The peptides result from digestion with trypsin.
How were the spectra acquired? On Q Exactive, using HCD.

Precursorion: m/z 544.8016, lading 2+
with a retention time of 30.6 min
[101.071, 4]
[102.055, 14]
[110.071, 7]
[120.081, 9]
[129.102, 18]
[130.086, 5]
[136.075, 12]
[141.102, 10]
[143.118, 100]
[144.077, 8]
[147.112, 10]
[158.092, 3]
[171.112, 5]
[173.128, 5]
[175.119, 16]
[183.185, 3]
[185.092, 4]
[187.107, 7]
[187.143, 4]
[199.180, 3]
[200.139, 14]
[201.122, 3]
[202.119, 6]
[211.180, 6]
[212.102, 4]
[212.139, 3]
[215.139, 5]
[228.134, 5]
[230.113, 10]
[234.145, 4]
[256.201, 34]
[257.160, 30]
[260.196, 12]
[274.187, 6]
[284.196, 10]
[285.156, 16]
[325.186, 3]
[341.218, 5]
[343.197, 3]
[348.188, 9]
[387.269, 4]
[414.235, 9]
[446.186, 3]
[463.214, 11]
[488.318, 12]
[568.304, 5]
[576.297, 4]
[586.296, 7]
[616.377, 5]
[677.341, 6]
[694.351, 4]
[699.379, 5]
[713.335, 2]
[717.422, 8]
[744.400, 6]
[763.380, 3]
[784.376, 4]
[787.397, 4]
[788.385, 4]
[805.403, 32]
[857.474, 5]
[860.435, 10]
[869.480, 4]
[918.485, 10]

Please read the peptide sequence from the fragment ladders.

Precursor m/z = 544.8016, charge = 2+, neutral mass = 1087.589 Da.

y ladder, starting at 19.018 for water plus a proton, read from the C-terminus:
y1 147.112: +128.094 = K
y2 234.145: +87.033 = S
y3 348.188: +114.043 = N
y4 463.214: +115.026 = D
y5 576.297: +113.083 = L/I
y6 677.341: +101.044 = T
y 805.403: +128.062 = a gap (could be Q, or A + G, in either order)
y 918.485: +113.082 = L/I
Last y -> MH+ (whole peptide): 170.11 = L/I with the terminal +57.02

Here is the b series, read from the N-terminus and starting from a proton (1.007):
b1 171.112: +170.105 = L/I with the terminal +57.02
b2 284.196: +113.084 = L/I
b3 341.218: +57.022 = G

Between the cleavages of b 341.218 and y 677.341, by the precursor mass: 71.04 = A

The peptide matched here is (cam)-ILGATIDNSK; its mass is calculated as 1087.587 Da. Telling L from I takes more than these masses.

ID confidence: high
Labelled peaks: 143.118 is a1 | 256.201 is a2 | 805.403 is y8 | 129.102 is y1-H2O | 463.214 is y4 | 230.113 is internal GAT | 284.196 is b2 | 147.112 is y1 | 918.485 is y9 | 348.188 is y3 | 677.341 is y6 | 130.086 is y1-NH3 | 341.218 is b3 | 215.139 is internal TI | 171.112 is b1 | 187.143 is internal TI-CO | 576.297 is y5 | 787.397 is y8-H2O | 234.145 is y2 | 212.102 is internal GAT-H2O | 446.186 is y4-NH3 | 343.197 is internal LGAT